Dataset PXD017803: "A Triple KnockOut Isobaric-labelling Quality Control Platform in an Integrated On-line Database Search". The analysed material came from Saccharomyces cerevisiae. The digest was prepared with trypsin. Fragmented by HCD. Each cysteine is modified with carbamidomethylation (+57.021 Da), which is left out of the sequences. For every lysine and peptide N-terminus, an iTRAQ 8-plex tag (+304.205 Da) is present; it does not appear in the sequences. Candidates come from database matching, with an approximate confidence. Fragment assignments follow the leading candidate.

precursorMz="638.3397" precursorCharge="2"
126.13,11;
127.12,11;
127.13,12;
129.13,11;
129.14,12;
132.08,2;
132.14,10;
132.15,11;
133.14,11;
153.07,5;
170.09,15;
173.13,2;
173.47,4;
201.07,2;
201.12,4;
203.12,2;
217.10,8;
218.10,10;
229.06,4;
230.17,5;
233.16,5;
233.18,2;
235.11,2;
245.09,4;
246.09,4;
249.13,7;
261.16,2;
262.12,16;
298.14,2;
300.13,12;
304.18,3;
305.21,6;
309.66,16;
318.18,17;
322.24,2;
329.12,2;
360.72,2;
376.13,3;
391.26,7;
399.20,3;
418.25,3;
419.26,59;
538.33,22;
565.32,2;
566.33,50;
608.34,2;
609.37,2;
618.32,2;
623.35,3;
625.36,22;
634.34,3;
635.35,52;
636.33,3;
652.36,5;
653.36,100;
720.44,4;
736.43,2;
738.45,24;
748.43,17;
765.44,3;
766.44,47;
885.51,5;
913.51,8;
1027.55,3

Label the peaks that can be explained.
y2 +MV 249.13, b1 +N 419.26, b2 +F 566.33, b3 +S 653.36, b4 +L 766.44, b5 +F 913.51, b6 +N 1027.55, b3-18 635.35, b3-17 636.33, b4-18 748.43, a1 391.26, a2 538.33, a3 625.36, a4 738.45, a5 885.51, internal SL-28 173.13, internal SL 201.12, internal FS-18 217.10, internal NM-28 218.10, internal LF-28 233.16, internal FS 235.11, internal NM 246.09, internal LF 261.16, internal FN 262.12, cleaved tag 305.21

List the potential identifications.
NFSLFNMV
Estimated probability: 0.99
Next best: none close

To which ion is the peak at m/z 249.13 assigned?
The ion y2 gives the peak at m/z 249.13; it corresponds to the last 2 residues (MV), charge 1+.